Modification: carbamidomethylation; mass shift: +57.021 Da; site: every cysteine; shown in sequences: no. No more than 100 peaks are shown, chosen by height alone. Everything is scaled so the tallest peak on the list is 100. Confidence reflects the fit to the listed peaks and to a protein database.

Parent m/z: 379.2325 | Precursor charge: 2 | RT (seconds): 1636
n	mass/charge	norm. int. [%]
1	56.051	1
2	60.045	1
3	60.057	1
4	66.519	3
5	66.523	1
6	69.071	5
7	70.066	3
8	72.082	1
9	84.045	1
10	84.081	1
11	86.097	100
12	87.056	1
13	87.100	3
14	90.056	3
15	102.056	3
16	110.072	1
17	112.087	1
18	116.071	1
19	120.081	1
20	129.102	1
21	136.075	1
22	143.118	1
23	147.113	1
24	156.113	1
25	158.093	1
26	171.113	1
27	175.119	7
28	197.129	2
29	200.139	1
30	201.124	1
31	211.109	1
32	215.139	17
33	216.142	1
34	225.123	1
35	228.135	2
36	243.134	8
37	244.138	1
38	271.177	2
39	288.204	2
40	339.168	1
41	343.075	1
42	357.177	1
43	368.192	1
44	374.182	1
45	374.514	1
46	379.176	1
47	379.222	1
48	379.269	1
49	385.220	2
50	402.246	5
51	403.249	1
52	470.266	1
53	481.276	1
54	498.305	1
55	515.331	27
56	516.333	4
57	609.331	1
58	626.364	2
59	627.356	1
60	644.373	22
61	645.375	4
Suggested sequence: LEGLGIR (moderate); alternatively LQ(deam)GAVLR (very low)
Fragment matches, taking the likeliest candidate:
immonium E-18: 84.045
immonium L/I: 86.097
immonium L/I M+1: 87.100
immonium E: 102.056
immonium R-17: 112.087
internal-GL-28: 143.118
y1-17: 158.093
internal-GL: 171.113
y1: 175.119
a2: 215.139
a2 M+1: 216.142
b2-18: 225.123
internal-GLG: 228.135
b2: 243.134
b2 M+1: 244.138
y2-17: 271.177
y2: 288.204
internal-EGLG: 357.177
b5: 470.266
y5-17: 498.305
y5: 515.331
y5 M+1: 516.333
y6-18: 626.364
y6: 644.373
y6 M+1: 645.375

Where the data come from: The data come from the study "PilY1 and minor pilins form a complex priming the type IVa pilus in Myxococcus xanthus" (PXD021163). Source species: Myxococcus xanthus DK 1622. Sample details: strain: DK1622 derivative. Proteolysis: trypsin. Instrument = Q Exactive.